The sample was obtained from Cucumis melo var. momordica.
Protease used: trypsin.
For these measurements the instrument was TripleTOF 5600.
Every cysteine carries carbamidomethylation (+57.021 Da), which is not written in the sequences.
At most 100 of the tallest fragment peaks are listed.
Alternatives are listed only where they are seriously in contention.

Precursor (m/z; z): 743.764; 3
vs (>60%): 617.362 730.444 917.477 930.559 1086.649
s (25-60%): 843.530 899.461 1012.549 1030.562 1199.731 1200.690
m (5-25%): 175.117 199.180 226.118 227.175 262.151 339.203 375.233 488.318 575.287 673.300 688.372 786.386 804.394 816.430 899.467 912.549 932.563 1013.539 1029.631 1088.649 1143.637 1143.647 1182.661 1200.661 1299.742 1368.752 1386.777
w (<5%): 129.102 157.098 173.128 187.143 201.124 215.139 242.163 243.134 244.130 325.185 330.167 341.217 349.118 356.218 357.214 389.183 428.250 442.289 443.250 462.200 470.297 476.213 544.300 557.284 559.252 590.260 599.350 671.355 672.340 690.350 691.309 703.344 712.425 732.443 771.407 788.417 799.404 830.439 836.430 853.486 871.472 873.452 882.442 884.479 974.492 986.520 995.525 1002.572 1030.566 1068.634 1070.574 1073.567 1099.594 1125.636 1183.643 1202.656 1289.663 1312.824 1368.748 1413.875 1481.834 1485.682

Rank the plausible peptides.
IINSM[Oxidation]LQTLLGVSLIEILSR (confidence 0.99)

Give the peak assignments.
y8	930.559
y6	730.444
y10	1086.649
y5	617.362
b8	917.477
y7	843.530
b9-H2O	1012.549
b9	1030.562
y11	1199.731
y2	262.151
a2	199.180
y4	488.318
y9	1029.631
y3	375.233
b7	816.430
b2	227.175
b10	1143.647
b5	575.287
y1	175.117
b6	688.372
b13-H2O	1368.752
b11-H2O	1182.661
b11	1200.661
b9-NH3	1013.539
b8-H2O	899.467
internal-GVS-H2O	226.118
b13	1386.777
y8-H2O	912.549
b12	1299.742
internal-GVS	244.130
internal-GV-CO	129.102
b5-H2O	557.284
internal-SL-CO	173.128
y5-H2O	599.350
internal-INSM[Oxidation]	462.200
y12	1312.824
b3	341.217
internal-IE	243.134
internal-SL	201.124
y6-H2O	712.425
y13	1413.875
internal-TL	215.139
b11-NH3	1183.643
internal-TL-CO	187.143
y6-NH3++	357.214
b10-H2O	1125.636
internal-LIE	356.218
b7-NH3	799.404
b14-H2O	1481.834
b4	428.250
y10-H2O	1068.634
internal-SLIE	443.250
a9	1002.572
internal-NSM[Oxidation]	349.118
b6-NH3	671.355
internal-M[Oxidation]LQ	389.183
internal-GV	157.098

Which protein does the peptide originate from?
Lipoxygenase (E6C27_scaffold385G00600, A0A5A7U185), residues 778 to 797; the same sequence is also encoded elsewhere (other genes: 1).

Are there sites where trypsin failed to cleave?
Zero.

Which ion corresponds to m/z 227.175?
The peak at m/z 227.175 is the ion b2, which here means the first 2 residues (II), charge 1+.